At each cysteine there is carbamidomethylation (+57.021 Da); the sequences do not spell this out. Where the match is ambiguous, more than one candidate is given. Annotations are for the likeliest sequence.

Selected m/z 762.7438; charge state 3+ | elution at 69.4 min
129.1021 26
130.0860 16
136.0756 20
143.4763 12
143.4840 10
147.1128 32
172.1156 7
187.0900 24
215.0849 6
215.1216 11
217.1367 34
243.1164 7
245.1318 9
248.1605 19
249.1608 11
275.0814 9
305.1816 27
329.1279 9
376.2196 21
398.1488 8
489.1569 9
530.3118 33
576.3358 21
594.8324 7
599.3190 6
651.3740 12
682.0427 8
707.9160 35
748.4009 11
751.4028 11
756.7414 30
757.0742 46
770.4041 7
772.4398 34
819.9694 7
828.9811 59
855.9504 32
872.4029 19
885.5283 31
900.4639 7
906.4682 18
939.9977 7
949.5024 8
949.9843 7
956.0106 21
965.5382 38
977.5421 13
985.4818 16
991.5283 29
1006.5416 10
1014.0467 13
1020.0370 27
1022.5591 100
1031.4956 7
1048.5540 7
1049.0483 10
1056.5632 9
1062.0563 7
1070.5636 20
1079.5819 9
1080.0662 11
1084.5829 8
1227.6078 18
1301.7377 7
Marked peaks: none made
Best match: none found

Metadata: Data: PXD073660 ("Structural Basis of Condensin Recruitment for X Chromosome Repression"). Sample from Caenorhabditis elegans. Sample details: treatment: BS3 cross-linking; dose: 0.5 mM BS3; extract: in-gel trypsin digest of cross-linked bands. For digestion, trypsin was used. MS/MS acquired on Orbitrap Ascend.